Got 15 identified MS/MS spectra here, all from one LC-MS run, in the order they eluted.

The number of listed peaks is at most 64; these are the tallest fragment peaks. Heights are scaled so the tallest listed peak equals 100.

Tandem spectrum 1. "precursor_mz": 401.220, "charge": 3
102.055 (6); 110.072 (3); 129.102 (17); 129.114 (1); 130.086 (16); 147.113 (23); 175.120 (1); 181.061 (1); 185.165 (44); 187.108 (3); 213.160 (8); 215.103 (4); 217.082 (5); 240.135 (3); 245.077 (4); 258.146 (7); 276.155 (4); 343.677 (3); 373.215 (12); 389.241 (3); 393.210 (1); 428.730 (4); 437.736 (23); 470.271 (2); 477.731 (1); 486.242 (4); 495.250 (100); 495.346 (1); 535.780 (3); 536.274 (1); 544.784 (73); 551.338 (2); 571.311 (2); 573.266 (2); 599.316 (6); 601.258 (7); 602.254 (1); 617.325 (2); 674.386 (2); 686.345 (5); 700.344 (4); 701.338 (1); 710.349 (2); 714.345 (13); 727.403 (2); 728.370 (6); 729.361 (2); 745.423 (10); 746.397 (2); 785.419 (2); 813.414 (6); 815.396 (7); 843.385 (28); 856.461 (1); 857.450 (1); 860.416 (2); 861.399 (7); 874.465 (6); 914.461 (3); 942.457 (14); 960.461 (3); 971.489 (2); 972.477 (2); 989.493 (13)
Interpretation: LVDEARELEK
Confidence: very high, 99%
Backbone bonds with an ion: 8 of 9; Organism: Methanococcus maripaludis
Assigned peaks: imm E at 102.055; y1-H2O at 129.102; imm R at 129.114; y1-NH3 at 130.086; y1 at 147.113; a2 at 185.165; internal VD-CO at 187.108; b2 at 213.160; internal VD at 215.103; internal DE-CO at 217.082; internal DE at 245.077; y2-H2O at 258.146; y2 at 276.155; y6++ at 373.215; y3 at 389.241; y7-H2O++ at 428.730; y7++ at 437.736; internal AREL at 470.271; y8-H2O++ at 486.242; y8++ at 495.250; y9-H2O++ at 535.780; y9-NH3++ at 536.274; y9++ at 544.784; y5 at 674.386; y6 at 745.423; a7 at 785.419; b7 at 813.414; y7-H2O at 856.461; y7 at 874.465; y8-H2O at 971.489; y8 at 989.493

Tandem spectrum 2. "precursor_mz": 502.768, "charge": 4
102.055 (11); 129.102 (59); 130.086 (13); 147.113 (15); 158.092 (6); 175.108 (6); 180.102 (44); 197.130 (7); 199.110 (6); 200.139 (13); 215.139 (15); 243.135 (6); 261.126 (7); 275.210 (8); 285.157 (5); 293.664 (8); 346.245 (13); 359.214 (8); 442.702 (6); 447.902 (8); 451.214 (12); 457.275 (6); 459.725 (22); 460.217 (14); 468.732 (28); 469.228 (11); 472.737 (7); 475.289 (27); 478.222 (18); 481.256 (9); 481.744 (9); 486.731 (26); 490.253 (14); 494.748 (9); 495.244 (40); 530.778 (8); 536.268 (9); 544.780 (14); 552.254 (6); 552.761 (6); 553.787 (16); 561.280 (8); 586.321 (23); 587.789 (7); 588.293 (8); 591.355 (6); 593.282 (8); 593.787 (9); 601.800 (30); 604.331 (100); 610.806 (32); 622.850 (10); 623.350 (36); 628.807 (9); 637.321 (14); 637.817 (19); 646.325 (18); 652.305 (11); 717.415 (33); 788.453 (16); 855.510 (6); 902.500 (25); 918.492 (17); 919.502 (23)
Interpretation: EIKHAENNAVNAIEEAKK
Confidence: very high, 99%
Backbone bonds with an ion: 10 of 17; Organism: Methanococcus maripaludis
Assigned peaks: a1 at 102.055; y1-H2O at 129.102; y1-NH3 at 130.086; y1 at 147.113; internal AK at 200.139; a2 at 215.139; b2 at 243.135; y2 at 275.210; internal NAV at 285.157; y5-H2O++ at 293.664; y3 at 346.245; y6++ at 359.214; y4-H2O at 457.275; b8-H2O++ at 459.725; b8-NH3++ at 460.217; b8++ at 468.732; y4 at 475.289; b9-H2O++ at 495.244; b10-H2O++ at 544.780; b10++ at 553.787; y5-H2O at 586.321; b11-H2O++ at 601.800; y5 at 604.331; b11++ at 610.806; b12-H2O++ at 637.321; b12-NH3++ at 637.817; b12++ at 646.325; y6 at 717.415; y7 at 788.453; y8 at 902.500

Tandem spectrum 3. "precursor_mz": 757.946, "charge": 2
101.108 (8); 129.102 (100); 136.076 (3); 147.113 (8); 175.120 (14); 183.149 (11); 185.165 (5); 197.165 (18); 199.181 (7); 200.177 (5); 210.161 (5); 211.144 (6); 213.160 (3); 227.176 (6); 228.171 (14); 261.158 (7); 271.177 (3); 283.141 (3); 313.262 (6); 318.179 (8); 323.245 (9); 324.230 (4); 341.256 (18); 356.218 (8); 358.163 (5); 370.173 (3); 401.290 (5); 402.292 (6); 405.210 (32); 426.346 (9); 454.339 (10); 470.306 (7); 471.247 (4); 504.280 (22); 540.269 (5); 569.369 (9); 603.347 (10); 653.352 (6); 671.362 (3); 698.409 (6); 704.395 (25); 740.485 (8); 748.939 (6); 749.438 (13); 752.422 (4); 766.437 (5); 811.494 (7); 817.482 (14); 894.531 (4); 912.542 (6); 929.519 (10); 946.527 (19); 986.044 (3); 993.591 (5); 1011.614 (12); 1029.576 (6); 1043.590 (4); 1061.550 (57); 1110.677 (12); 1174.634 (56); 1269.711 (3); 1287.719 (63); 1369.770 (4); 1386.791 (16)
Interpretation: KVILDEITVVSGNK
Confidence: very high, 99%
Backbone bonds with an ion: 13 of 13; Organism: Methanococcus maripaludis
Assigned peaks: a1 at 101.108; y1-H2O at 129.102; y1 at 147.113; internal VI-CO at 185.165; internal IL-CO at 199.181; a2 at 200.177; b2-H2O at 210.161; b2-NH3 at 211.144; internal VI at 213.160; internal IL at 227.176; b2 at 228.171; y2 at 261.158; a3 at 313.262; y3 at 318.179; b3-H2O at 323.245; b3-NH3 at 324.230; b3 at 341.256; internal LDE at 358.163; y4 at 405.210; a4 at 426.346; b4 at 454.339; internal ILDE at 471.247; y5 at 504.280; b5 at 569.369; y6 at 603.347; b6 at 698.409; y7 at 704.395; precursor-H2O++ at 748.939; precursor-NH3++ at 749.438; b7 at 811.494; y8 at 817.482; b8-H2O at 894.531; b8 at 912.542; y9 at 946.527; b9-H2O at 993.591; b9 at 1011.614; y10 at 1061.550; b10 at 1110.677; y11 at 1174.634; y12-H2O at 1269.711; y12 at 1287.719; y13-NH3 at 1369.770; y13 at 1386.791

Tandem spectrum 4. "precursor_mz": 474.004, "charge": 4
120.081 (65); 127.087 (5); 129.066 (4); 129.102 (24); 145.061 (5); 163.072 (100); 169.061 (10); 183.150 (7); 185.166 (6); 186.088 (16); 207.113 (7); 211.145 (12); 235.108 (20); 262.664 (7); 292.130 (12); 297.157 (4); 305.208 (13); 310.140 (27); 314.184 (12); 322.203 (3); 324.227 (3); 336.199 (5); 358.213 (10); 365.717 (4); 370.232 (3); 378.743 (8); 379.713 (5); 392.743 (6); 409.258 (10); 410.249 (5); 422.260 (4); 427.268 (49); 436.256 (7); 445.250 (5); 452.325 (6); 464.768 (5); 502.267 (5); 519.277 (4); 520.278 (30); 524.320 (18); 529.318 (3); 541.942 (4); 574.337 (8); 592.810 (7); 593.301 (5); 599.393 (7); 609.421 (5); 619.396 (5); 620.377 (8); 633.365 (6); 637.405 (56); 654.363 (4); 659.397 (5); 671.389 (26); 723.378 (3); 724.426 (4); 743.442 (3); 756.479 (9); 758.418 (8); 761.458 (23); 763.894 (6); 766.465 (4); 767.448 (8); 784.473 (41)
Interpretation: LVGPNDLFADKSFDKAR
Confidence: high, 90%
Backbone bonds with an ion: 5 of 16; Organism: Methanococcus maripaludis
Assigned peaks: imm F at 120.081; a2 at 185.166; y9++ at 519.277; y14+++ at 541.942; y10++ at 592.810; y6 at 723.378; y13++ at 763.894

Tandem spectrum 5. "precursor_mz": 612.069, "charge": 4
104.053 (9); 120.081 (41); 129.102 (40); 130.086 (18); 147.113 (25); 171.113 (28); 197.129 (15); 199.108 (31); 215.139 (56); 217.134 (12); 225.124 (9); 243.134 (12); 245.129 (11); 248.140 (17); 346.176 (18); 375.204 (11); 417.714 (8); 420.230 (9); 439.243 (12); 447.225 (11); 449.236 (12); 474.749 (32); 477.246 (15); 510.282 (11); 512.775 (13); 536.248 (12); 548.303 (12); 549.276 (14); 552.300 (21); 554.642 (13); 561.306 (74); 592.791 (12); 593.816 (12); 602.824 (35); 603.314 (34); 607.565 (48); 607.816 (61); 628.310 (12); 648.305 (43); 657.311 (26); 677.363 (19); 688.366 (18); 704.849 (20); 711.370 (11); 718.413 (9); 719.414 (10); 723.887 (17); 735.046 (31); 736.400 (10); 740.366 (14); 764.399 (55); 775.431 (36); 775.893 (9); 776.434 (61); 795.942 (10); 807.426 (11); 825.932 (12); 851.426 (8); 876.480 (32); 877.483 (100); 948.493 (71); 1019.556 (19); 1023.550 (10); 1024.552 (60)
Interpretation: ELADKTHGFAGADLAALSKEAAMK
Confidence: very high, 99%
Backbone bonds with an ion: 13 of 23; Organism: Methanococcus maripaludis
Assigned peaks: imm M at 104.053; imm F at 120.081; y1-H2O at 129.102; y1-NH3 at 130.086; y1 at 147.113; a2 at 215.139; b2-H2O at 225.124; b2 at 243.134; b8-H2O++ at 417.714; y4 at 420.230; y8++ at 439.243; y10++ at 510.282; y5 at 549.276; precursor-H2O++++ at 607.565; precursor-NH3++++ at 607.816; b13-H2O++ at 648.305; b13++ at 657.311; y6 at 677.363; y14++ at 688.366; b14-H2O++ at 704.849; y21+++ at 711.370; y15++ at 723.887; y22+++ at 735.046; b15-H2O++ at 740.366; y7 at 764.399; y17++ at 825.932; y8 at 877.483; y10 at 1019.556

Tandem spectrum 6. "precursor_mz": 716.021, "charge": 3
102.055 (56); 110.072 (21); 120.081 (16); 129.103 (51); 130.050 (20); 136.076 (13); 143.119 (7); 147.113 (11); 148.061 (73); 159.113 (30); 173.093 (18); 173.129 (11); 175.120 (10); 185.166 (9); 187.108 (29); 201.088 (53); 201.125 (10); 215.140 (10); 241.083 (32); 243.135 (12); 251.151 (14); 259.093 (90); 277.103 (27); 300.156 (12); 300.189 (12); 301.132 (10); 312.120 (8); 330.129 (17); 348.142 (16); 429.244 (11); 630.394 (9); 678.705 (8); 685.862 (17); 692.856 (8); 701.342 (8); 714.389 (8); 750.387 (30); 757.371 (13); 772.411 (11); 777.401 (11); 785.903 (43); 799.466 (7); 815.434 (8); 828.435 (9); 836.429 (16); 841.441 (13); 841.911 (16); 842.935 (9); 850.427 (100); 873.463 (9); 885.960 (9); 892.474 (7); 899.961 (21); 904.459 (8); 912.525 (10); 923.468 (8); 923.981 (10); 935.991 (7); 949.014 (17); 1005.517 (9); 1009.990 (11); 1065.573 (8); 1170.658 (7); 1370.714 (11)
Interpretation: SVLEKNKIEEEAEAEVAEE
Confidence: very high, 99%
Backbone bonds with an ion: 11 of 18; Organism: Methanococcus maripaludis
Assigned peaks: imm E at 102.055; y1-H2O at 130.050; y1 at 148.061; a2 at 159.113; internal EA-CO at 173.093; b2 at 187.108; internal EA at 201.088; internal LE-CO at 215.140; internal LE at 243.135; y2-H2O at 259.093; y2 at 277.103; internal AEV at 300.156; b3 at 300.189; y3-H2O at 330.129; y3 at 348.142; b12++ at 685.862; b13++ at 750.387; b14-NH3++ at 777.401; b14++ at 785.903; b7 at 799.466; b15-NH3++ at 841.911; b15++ at 850.427; b16++ at 899.961; b10 at 1170.658; b12 at 1370.714

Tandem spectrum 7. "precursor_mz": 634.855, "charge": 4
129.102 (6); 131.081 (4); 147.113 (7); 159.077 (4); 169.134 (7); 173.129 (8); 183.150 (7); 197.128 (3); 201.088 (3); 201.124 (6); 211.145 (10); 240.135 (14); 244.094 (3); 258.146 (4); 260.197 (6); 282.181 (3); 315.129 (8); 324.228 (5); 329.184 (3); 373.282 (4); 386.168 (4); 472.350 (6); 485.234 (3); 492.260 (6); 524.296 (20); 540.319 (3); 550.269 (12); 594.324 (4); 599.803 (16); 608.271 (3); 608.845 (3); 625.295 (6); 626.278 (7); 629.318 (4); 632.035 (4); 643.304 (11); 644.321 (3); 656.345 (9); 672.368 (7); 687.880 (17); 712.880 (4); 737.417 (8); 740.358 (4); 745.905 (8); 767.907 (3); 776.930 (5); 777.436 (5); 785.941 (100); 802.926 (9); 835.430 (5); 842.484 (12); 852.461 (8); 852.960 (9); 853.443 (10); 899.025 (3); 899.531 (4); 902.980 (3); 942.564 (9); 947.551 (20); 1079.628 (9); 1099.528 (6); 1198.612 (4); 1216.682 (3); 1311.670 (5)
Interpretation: GTVAENAPIIPVSAHHGANLDVLLK
Confidence: very high, 99%
Backbone bonds with an ion: 16 of 24; Organism: Methanococcus maripaludis
Assigned peaks: y1-H2O at 129.102; a2 at 131.081; y1 at 147.113; b2 at 159.077; internal PV-CO at 169.134; internal TV-CO at 173.129; internal PI-CO at 183.150; internal PV at 197.128; internal AE at 201.088; internal TV at 201.124; internal PI at 211.145; b3-H2O at 240.135; internal EN at 244.094; b3 at 258.146; y2 at 260.197; internal API at 282.181; internal AEN at 315.129; internal PII at 324.228; b4 at 329.184; y3 at 373.282; internal AENA at 386.168; y4 at 472.350; internal PVSAH at 492.260; y15+++ at 524.296; y10++ at 540.319; y11++ at 608.845; b7-H2O at 625.295; b7-NH3 at 626.278; internal PVSAHH at 629.318; y18+++ at 632.035; b7 at 643.304; y13++ at 687.880; y14++ at 737.417; b8 at 740.358; y15-H2O++ at 776.930; y15-H2O++ isotope at 777.436; y15++ at 785.941; b9-H2O at 835.430; y16++ at 842.484; b9 at 853.443; y17++ at 899.025; y17++ isotope at 899.531; y9 at 942.564; y18++ at 947.551; y10 at 1079.628; y11 at 1216.682

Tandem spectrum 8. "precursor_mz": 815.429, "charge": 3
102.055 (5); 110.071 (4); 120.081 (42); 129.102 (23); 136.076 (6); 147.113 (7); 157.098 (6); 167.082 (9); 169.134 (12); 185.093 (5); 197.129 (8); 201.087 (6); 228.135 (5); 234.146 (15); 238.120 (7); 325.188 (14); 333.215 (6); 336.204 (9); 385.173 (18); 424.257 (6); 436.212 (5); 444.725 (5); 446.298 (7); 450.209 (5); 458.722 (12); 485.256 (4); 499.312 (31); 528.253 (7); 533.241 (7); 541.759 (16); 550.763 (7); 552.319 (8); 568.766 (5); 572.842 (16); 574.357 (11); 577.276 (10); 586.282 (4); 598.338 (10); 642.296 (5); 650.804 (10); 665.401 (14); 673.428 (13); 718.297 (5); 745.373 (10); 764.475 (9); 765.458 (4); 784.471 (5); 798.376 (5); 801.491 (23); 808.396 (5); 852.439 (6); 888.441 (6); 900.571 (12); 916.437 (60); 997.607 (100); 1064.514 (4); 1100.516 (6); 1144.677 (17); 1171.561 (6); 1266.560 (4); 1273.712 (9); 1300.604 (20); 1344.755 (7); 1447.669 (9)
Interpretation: VVHYVM[Oxidation]GNPSAEFPVQVQLVSK
Confidence: very high, 99%
Backbone bonds with an ion: 15 of 21; Organism: Methanococcus maripaludis
Assigned peaks: imm E at 102.055; imm H at 110.071; imm F at 120.081; y1-H2O at 129.102; imm Y at 136.076; y1 at 147.113; internal PS-CO at 157.098; internal PS-H2O at 167.082; internal PV-CO at 169.134; internal PS at 185.093; internal PV at 197.129; internal AE at 201.087; internal VQ at 228.135; y2 at 234.146; internal PVQ at 325.188; y3 at 333.215; b3 at 336.204; internal PSAE at 385.173; internal PVQV at 424.257; y4 at 446.298; b8-NH3++ at 450.209; b8++ at 458.722; y9++ at 499.312; b10-H2O++ at 541.759; b10++ at 550.763; internal PVQVQ at 552.319; y10++ at 572.842; y5 at 574.357; b11-H2O++ at 577.276; b11++ at 586.282; b5 at 598.338; b12-NH3++ at 642.296; b12++ at 650.804; internal PVQVQL at 665.401; y6 at 673.428; b6 at 745.373; y7 at 801.491; b8-CH4SO at 852.439; a8 at 888.441; b8 at 916.437; y9 at 997.607; b10 at 1100.516; y10 at 1144.677; b11 at 1171.561; y11 at 1273.712; b12 at 1300.604; y12 at 1344.755; b13 at 1447.669

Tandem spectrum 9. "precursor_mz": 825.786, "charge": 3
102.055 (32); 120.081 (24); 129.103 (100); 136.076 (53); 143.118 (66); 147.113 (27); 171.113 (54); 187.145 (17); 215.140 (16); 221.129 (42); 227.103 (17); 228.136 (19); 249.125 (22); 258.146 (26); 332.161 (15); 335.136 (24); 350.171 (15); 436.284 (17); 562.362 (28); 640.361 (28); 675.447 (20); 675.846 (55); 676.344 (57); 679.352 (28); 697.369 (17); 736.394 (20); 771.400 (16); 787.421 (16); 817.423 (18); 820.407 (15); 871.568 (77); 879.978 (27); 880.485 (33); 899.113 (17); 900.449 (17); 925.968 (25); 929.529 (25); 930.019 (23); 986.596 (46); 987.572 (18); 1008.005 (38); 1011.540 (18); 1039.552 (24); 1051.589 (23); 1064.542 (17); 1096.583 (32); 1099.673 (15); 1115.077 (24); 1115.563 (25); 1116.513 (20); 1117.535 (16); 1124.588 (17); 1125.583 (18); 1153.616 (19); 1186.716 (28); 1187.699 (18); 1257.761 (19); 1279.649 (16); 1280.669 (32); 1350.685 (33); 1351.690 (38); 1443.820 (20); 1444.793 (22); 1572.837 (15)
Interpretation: AVINGYVSVEGEASIDPVISLSKK
Confidence: very high, 99%
Backbone bonds with an ion: 15 of 23; Organism: Methanococcus maripaludis
Assigned peaks: imm E at 102.055; y1-H2O at 129.103; imm Y at 136.076; a2 at 143.118; y1 at 147.113; b2 at 171.113; internal YVS-H2O at 332.161; internal NGY at 335.136; internal YVS at 350.171; y8++ at 436.284; y5 at 562.362; y6 at 675.447; y8 at 871.568; y17++ at 879.978; y17++ isotope at 880.485; y18++ at 929.529; y9 at 986.596; y20++ at 1039.552; y21++ at 1096.583; y10 at 1099.673; y11 at 1186.716; y12 at 1257.761; y14 at 1443.820; y15 at 1572.837

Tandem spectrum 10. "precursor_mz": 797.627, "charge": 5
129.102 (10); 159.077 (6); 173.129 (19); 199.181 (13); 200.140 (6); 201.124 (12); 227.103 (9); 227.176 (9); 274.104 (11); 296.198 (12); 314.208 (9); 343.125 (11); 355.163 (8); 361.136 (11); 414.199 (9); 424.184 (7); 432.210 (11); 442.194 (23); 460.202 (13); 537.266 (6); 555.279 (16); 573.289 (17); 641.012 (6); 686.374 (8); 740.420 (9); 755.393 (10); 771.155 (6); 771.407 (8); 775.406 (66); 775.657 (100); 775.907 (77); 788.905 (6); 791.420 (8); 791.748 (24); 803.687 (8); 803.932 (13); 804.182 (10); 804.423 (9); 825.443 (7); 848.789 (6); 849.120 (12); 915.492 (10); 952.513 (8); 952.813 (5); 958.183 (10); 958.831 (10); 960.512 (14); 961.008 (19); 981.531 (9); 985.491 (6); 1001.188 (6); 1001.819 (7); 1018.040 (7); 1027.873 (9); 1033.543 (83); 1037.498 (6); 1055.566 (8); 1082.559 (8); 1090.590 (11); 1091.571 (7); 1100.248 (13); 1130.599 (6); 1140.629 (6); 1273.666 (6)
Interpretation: TGDSVLISIPEQSIAGHVAFGEGKLAYITGGKHVGEFAK
Confidence: high, 90%
Backbone bonds with an ion: 13 of 38; Organism: Methanococcus maripaludis
Assigned peaks: y1-H2O at 129.102; b2 at 159.077; y2-H2O at 200.140; y2-NH3 at 201.124; b3 at 274.104; internal LIS-H2O at 296.198; internal LIS at 314.208; b4-H2O at 343.125; internal PEQ at 355.163; b4 at 361.136; a5 at 432.210; b5-H2O at 442.194; b5 at 460.202; b6-H2O at 555.279; b6 at 573.289; b7 at 686.374; b8-H2O at 755.393; y25+++ at 848.789; y25+++ isotope at 849.120; y28+++ at 958.183; y19++ at 981.531; y29+++ at 1001.188; y30+++ at 1033.543; y21++ at 1090.590; y32+++ at 1100.248; y11 at 1130.599

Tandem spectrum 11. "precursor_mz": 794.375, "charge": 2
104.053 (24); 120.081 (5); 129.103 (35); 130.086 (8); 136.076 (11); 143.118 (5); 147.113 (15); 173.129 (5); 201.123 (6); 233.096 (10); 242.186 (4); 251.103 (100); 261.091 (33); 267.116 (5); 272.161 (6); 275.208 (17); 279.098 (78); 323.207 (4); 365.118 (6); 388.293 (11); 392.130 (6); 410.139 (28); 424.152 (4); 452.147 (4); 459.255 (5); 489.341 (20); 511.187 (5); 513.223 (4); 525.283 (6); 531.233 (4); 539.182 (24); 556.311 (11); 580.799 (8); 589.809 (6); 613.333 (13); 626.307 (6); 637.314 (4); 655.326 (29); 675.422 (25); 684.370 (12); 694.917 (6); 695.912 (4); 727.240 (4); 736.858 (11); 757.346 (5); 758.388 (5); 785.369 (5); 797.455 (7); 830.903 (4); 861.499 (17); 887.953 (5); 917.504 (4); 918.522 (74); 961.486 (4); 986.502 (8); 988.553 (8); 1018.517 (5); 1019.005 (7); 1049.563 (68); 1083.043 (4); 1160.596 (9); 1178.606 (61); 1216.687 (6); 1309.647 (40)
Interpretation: DYMEMGWWTLKK
Confidence: very high, 99%
Backbone bonds with an ion: 11 of 11; Organism: Methanococcus maripaludis
Assigned peaks: imm M at 104.053; y1-H2O at 129.103; y1-NH3 at 130.086; imm Y at 136.076; y1 at 147.113; internal LK at 242.186; a2 at 251.103; b2-H2O at 261.091; y2 at 275.208; b2 at 279.098; y3 at 388.293; b3-H2O at 392.130; b3 at 410.139; internal YME at 424.152; y4 at 489.341; a4 at 511.187; y8++ at 525.283; internal GWWT at 531.233; b4 at 539.182; y9-H2O++ at 580.799; y9++ at 589.809; y10++ at 655.326; y5 at 675.422; b6 at 727.240; y11++ at 736.858; precursor-H2O++ at 785.369; y6 at 861.499; y7 at 918.522; y8 at 1049.563; y9-H2O at 1160.596; y9 at 1178.606; y10 at 1309.647

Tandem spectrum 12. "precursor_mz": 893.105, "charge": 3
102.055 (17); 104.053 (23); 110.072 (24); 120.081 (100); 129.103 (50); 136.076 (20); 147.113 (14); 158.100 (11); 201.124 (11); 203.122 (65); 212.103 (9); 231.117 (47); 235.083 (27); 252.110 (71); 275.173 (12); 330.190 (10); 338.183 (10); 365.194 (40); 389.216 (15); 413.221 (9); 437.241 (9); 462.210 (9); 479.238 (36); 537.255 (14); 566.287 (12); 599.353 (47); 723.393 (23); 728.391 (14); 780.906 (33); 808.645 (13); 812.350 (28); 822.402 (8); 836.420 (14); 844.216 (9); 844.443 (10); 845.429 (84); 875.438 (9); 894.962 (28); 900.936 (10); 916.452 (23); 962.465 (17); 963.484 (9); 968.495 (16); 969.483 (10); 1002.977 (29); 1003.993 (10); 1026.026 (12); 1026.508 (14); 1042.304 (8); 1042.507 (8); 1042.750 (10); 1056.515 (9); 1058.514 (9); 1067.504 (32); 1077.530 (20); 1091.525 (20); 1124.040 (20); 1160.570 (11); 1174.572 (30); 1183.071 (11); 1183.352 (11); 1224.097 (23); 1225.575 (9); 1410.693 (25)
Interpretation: MVVTLEGFASMTPEKSFWVSSSEK
Confidence: very high, 99%
Backbone bonds with an ion: 12 of 23; Organism: Methanococcus maripaludis
Assigned peaks: imm E at 102.055; imm M at 104.053; imm F at 120.081; y1-H2O at 129.103; y1 at 147.113; a2 at 203.122; b2 at 231.117; b3 at 330.190; b4-H2O at 413.221; y5 at 537.255; y7 at 822.402; y16++ at 900.936; y8 at 969.483; y18++ at 1002.977; y9 at 1056.515; y19-H2O++ at 1058.514; y19++ at 1067.504; y20++ at 1124.040; y21++ at 1174.572; y22++ at 1224.097; y12 at 1410.693

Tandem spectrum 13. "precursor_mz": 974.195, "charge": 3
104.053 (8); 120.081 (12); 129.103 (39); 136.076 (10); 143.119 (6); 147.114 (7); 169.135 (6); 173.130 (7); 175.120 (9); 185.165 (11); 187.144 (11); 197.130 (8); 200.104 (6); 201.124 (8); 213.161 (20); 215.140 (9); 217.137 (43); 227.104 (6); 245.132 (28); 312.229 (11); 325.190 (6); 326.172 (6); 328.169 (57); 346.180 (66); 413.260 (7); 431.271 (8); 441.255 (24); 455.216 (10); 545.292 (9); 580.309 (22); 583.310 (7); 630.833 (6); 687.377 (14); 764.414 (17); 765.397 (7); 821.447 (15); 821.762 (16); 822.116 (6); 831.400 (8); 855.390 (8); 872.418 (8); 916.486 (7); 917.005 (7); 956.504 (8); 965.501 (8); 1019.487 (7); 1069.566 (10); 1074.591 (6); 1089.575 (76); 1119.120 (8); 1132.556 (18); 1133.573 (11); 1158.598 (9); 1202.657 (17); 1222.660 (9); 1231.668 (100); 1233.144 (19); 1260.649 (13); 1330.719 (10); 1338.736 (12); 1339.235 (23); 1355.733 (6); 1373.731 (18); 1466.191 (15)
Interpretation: MITIPEVEKSSDFIKIPIDHFFSVK
Confidence: high, 90%
Backbone bonds with an ion: 7 of 24; Organism: Methanococcus maripaludis
Assigned peaks: imm M at 104.053; imm F at 120.081; y1-H2O at 129.103; y1 at 147.114; internal IT-CO at 187.144; internal IT-H2O at 197.130; internal IT at 215.140; a2 at 217.137; internal PE at 227.104; b2 at 245.132; internal PEV at 326.172; b3-H2O at 328.169; b3 at 346.180; b4-H2O at 441.255; internal PEVE at 455.216; y9++ at 545.292; internal PEVEK at 583.310; y6 at 764.414; b16++ at 916.486; b17-NH3++ at 956.504; y9 at 1089.575; y10 at 1202.657; y21-H2O++ at 1222.660; y21++ at 1231.668; y23++ at 1338.736; y23++ isotope at 1339.235

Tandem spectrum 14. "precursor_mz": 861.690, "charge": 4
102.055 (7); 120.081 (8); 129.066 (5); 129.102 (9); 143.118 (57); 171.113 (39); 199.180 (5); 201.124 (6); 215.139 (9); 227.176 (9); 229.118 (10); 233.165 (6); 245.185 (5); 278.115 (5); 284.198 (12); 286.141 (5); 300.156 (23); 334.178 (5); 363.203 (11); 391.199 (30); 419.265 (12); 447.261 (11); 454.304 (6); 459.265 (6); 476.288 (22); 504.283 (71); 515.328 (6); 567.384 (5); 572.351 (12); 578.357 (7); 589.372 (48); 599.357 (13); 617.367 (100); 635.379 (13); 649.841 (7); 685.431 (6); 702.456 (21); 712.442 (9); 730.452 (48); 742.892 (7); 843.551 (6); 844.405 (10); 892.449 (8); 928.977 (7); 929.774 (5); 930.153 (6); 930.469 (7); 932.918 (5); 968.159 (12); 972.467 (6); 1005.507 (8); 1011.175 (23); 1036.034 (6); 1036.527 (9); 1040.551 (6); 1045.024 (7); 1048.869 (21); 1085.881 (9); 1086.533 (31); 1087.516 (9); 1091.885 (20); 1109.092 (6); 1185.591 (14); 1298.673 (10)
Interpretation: AVELEDLNETIKTMSDGISVLVNQSSEEHKK
Confidence: high, 90%
Backbone bonds with an ion: 11 of 30; Organism: Methanococcus maripaludis
Assigned peaks: imm E at 102.055; y1-H2O at 129.102; a2 at 143.118; b2 at 171.113; internal DGI at 286.141; b3 at 300.156; y11++ at 649.841; y13++ at 742.892; y17++ at 928.977; y26+++ at 968.159; y8 at 972.467; y27+++ at 1011.175; y19++ at 1045.024; y28+++ at 1048.869; y9 at 1086.533; y29+++ at 1091.885; y10 at 1185.591; y11 at 1298.673

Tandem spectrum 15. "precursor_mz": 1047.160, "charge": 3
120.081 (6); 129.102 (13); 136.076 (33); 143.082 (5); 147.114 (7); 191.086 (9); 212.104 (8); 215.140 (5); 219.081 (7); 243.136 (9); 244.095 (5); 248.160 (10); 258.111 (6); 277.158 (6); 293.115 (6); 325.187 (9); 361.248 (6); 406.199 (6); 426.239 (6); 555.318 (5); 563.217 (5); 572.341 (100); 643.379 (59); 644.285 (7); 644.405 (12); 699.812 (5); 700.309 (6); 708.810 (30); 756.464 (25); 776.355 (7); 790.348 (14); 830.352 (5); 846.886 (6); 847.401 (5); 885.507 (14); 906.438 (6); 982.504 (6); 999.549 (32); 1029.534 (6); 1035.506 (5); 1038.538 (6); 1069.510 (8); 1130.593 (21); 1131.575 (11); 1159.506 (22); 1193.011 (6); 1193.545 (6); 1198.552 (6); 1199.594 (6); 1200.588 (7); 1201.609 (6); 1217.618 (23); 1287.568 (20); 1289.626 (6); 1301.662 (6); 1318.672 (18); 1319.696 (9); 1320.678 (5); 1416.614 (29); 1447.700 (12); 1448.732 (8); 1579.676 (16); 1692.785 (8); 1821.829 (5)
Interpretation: SMYEYRESLQEYLETSMNEIAPNLTK
Confidence: very high, 99%
Backbone bonds with an ion: 18 of 25; Organism: Methanococcus maripaludis
Assigned peaks: y1-H2O at 129.102; imm Y at 136.076; y1 at 147.114; a2 at 191.086; internal PN at 212.104; internal LT at 215.140; b2 at 219.081; internal LE at 243.136; internal NE at 244.095; y2 at 248.160; internal QE at 258.111; internal YL at 277.158; internal YE at 293.115; internal PNL at 325.187; y3 at 361.248; internal EYL at 406.199; internal PNLT at 426.239; y5-NH3 at 555.318; y5 at 572.341; y6 at 643.379; b10++ at 644.285; b11-H2O++ at 699.812; b11-H2O++ isotope at 700.309; b11++ at 708.810; y7 at 756.464; b12++ at 790.348; b6 at 830.352; b13++ at 846.886; y8 at 885.507; y9 at 999.549; y10 at 1130.593; b9 at 1159.506; y11-NH3 at 1200.588; y11 at 1217.618; b10 at 1287.568; y12-NH3 at 1301.662; y12 at 1318.672; b11 at 1416.614; y13 at 1447.700; b12 at 1579.676; b14 at 1821.829

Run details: Organisms in this study: Nitratidesulfovibrio vulgaris str. Hildenborough and Methanococcus maripaludis S2. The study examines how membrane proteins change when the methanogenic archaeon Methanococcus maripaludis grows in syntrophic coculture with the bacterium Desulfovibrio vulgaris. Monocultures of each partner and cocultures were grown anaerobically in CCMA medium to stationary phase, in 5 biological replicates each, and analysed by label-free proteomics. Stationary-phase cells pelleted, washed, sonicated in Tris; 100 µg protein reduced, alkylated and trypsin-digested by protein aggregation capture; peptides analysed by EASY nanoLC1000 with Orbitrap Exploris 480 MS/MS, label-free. Conditions of this sample: treatment: monoculture; material: whole cells; medium: CCMA medium, anaerobic, 37 °C; time: stationary phase. Enzymatic digestion was performed using trypsin. Which instrument and fragmentation? Orbitrap Exploris 480 and HCD.